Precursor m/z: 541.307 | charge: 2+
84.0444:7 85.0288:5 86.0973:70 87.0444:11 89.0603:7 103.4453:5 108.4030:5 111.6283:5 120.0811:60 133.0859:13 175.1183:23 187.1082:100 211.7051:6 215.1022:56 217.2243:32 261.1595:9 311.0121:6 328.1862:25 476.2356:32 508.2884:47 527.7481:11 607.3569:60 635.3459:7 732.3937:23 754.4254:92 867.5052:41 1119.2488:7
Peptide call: DVLFVYAVR 99%
Mods: none
Elemental formula: C52H80N12O13
Share of listed intensity explained: 76%
Bond coverage: 5 of 8
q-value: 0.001
Order not shown by the fragments: D1-V2, Y6-V8
What each peak is: 86.0973 -> L/I immonium, 120.0811 -> F immonium, 175.1183 -> y1, 187.1082 -> a2, 215.1022 -> b2, 261.1595 -> int. LF, 328.1862 -> b3, 508.2884 -> y4, 607.3569 -> y5, 754.4254 -> y6, 867.5052 -> y7

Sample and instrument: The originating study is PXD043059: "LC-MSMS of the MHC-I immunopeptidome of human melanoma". Sample: Homo sapiens. Experimental condition: extract: MHC class I immunoprecipitated peptides. Undigested sample; no protease applied. Spectra from orbitrap.